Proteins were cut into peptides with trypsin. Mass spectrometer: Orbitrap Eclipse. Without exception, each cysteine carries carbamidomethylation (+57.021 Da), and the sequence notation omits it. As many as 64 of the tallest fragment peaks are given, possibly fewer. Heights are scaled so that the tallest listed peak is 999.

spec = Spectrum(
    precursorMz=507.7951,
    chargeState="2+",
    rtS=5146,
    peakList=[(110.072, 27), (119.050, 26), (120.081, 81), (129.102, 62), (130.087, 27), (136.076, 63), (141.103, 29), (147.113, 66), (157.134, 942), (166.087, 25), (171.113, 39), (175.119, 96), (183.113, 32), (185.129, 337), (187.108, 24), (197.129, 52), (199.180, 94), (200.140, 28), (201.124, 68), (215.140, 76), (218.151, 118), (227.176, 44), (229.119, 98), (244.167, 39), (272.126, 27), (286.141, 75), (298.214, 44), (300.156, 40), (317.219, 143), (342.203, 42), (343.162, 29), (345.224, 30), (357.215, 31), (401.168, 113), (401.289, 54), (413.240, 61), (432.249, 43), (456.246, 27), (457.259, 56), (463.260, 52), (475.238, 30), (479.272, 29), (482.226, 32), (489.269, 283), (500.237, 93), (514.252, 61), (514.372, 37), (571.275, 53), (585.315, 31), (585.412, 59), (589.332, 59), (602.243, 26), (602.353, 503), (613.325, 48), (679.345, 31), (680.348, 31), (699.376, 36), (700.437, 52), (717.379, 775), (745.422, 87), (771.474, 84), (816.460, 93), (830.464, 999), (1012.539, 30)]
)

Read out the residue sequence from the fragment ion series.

The neutral mass is 1013.576 Da for the 2+ precursor at m/z 507.7951.

y ladder (C-terminus first), start = water + proton (19.018):
y1 147.113: +128.095 = K
y2 218.151: +71.038 = A
y3 317.219: +99.068 = V
y4 432.249: +115.030 = D
y5 489.269: +57.020 = G
y6 602.353: +113.084 = L/I
y7 717.379: +115.026 = D
y8 830.464: +113.085 = L/I
MH+ - last y ion: 184.12 = a mass that would fit A + L/I

b series, read from the N-terminus, starting from a proton (1.007):
b2 185.129: +184.122 = a mass that would fit A + L/I
b3 298.214: +113.085 = L/I
b4 413.240: +115.026 = D

From these steps alone: [184.122]LDLGDVAK. L = Leu or Ile.

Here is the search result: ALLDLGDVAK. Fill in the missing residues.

Gap 184.122 -> AL (184.121)
The peptide's calculated mass is 1013.576 Da.

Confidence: confident
Explained peaks: y1-H2O (129.102) | y1-NH3 (130.087) | y1 (147.113) | a2 (157.134) | int LG (171.113) | b2 (185.129) | int LL-CO (199.180) | y2-H2O (200.140) | y2-NH3 (201.124) | y2 (218.151) | int LL (227.176) | int LD (229.119) | int GDV (272.126) | int DLG (286.141) | b3 (298.214) | y3 (317.219) | int LLD (342.203) | int GDVA (343.162) | int DLGD (401.168) | b4 (413.240) | y4 (432.249) | y5 (489.269) | y6 (602.353) | y7-H2O (699.376) | y7 (717.379) | y8 (830.464)